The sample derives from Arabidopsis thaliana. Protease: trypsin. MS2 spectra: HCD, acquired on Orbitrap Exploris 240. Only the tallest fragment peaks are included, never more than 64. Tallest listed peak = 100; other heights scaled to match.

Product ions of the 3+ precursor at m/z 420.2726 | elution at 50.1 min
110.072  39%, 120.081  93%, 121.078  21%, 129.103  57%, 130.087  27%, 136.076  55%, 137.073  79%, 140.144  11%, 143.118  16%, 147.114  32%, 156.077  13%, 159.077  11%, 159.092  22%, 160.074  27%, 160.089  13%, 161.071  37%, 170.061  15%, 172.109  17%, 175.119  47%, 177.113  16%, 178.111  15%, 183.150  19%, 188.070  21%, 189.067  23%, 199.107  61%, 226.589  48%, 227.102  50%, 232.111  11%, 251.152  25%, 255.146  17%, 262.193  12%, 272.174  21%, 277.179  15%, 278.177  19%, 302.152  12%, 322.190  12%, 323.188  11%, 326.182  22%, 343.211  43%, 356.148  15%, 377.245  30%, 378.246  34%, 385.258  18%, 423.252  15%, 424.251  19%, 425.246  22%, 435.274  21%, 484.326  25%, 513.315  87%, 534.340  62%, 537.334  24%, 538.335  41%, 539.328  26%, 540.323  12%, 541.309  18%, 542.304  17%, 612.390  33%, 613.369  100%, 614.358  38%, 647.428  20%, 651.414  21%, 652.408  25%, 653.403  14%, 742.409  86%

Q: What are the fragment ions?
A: y_1 +R at 175.119, y_3 +PA at 343.211, y_3++ at 172.109, y_5 +GL at 513.315, y_6 +V at 612.390, b_2 +HL at 251.152, b_3 +A at 322.190, b_4 +I at 435.274, b_5 +V at 534.340, b_6 +L at 647.428, y_3-NH3 at 326.182, Imm-H at 110.072

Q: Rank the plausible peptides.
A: HLAIVLVGLPAR (99%)

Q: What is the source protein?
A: 6-phosphofructo-2-kinase/fructose-2,6-bisphosphatase (FKFBP, Q9MB58), residues 342 to 353 (shared; other genes: 2).

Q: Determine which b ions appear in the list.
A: b2, b3, b4, b5 and b6.